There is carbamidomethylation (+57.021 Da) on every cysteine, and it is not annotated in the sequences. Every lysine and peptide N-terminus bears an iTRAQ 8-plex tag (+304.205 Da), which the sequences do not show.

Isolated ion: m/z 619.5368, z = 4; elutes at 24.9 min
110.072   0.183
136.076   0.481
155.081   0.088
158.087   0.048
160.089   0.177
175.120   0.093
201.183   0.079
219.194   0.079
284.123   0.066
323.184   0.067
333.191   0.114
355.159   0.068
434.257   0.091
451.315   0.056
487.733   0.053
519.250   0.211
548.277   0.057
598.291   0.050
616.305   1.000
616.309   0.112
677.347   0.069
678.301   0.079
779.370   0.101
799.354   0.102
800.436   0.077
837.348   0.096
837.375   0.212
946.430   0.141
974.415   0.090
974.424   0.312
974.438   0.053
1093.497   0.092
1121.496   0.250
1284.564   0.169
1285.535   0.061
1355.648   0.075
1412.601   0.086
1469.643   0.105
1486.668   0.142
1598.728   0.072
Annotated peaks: 110.07 Imm-H, 136.08 Imm-Y, 155.08 int(PG), 175.12 y1+, 284.12 int(PGE), 333.19 y3+, 355.16 int(PGEA), 434.26 b1+, 519.25 y5+, 598.29 y6-H2O+, 616.31 y6+, 677.35 b3+, 678.30 b8++, 779.37 y7+, 799.35 b11++, 837.38 b4+, 946.43 a5+, 974.42 b5+, 1093.50 a6+, 1121.50 b6+, 1284.56 b7+, 1412.60 b9+, 1469.64 b10+
Candidate sequences:
1) ENECHFYAGGQVYPGEASR | 0.99
Modifications: only the fixed ones
Molecular formula: C100[13C]7H155N30[15N]O35S
Mass error: -1.9 ppm
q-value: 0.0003
Protein match: Peroxiredoxin-4 (Prdx4, O08807)
Species: Mus musculus
Neutral mass: 2474.118 Da

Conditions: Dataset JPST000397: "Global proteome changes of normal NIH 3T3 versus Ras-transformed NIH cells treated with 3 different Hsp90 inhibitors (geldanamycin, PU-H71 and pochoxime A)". Species of origin: Mus musculus. Conditions of this sample: material: cultured fibroblast cells; time: 24 h treatment; medium: DMEM with 10% fetal bovine serum; mixed in run: normal NIH-3T3 and Ras-transformed NIH-3T3 cells treated with vehicle (DMSO), geldanamycin, PU-H71 or pochoxime A. The proteins were cleaved with trypsin. Tandem mass spectra were obtained on TripleTOF 5600.